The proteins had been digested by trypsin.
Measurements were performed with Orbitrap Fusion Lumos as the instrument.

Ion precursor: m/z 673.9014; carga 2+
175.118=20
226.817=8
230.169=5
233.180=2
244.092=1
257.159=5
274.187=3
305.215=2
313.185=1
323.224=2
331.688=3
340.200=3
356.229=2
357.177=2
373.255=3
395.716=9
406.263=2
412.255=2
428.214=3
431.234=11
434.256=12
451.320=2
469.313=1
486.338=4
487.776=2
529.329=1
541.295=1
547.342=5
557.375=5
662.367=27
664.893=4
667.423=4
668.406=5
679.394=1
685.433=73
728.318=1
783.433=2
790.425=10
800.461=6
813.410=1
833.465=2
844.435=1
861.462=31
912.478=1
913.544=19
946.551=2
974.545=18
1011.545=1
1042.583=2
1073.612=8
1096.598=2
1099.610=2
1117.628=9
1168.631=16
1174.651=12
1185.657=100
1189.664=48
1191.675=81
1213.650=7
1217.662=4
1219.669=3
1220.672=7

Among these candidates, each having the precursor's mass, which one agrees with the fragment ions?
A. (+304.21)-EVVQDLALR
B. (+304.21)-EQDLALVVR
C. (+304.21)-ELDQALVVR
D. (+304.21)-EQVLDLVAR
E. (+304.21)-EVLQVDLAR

(C)

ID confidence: very strong, 99%
Peak assignments:
175.12 y1
274.19 y2
373.26 y3
486.34 y4
557.38 y5
685.43 y6
800.46 y7
913.54 y8
434.26 b1
547.34 b2
662.37 b3
790.43 b4
861.46 b5
974.55 b6
1073.61 b7
257.16 y2-NH3
356.23 y3-NH3
469.31 y4-NH3
668.41 y6-NH3
783.43 y7-NH3
529.33 b2-H2O
844.44 b5-NH3
406.26 a1
833.47 a5
946.55 a6
664.89 precursor-H2O++
244.09 DQ internal
313.19 QAL internal
357.18 LDQ internal
412.26 QALV internal
428.21 LDQA internal
305.22 whole tag